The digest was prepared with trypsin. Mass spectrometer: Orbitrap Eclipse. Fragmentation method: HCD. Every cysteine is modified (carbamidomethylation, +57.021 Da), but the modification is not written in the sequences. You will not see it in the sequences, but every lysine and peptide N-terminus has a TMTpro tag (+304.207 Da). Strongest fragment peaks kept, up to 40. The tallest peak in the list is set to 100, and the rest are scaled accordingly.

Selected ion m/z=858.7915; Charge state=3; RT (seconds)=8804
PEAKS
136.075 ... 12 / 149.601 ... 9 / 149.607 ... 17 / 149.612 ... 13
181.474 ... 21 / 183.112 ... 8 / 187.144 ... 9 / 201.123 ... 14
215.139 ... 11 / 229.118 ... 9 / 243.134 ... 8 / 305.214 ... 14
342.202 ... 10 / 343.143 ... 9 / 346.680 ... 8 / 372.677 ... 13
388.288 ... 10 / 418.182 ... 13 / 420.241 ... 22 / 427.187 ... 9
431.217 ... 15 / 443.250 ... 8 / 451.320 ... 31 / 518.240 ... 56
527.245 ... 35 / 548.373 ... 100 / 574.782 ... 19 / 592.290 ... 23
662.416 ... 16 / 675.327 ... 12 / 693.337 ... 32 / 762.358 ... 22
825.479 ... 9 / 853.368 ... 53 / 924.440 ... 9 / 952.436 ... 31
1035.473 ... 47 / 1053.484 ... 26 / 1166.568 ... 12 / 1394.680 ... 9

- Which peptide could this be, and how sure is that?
  - N[Deamidated]GDTCVTLLDLELYNPK (confidence 0.99)

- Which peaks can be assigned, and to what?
  136.075 imm Y
183.112 internal VT-H2O
187.144 internal TL-CO
201.123 internal VT
215.139 internal TL
229.118 internal LD
243.134 internal LE
305.214 cleaved tag
342.202 internal LLD
420.241 b1
443.250 internal TLLD
451.320 y1
548.373 y2
592.290 b3
662.416 y3
675.327 b4-H2O
693.337 b4
825.479 y4
853.368 b5
924.440 a6
952.436 b6
1035.473 b7-H2O
1053.484 b7
1166.568 b8
1394.680 b10

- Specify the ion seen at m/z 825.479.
  That peak, m/z 825.479, is y4: the last 4 residues (YNPK), charge 1+.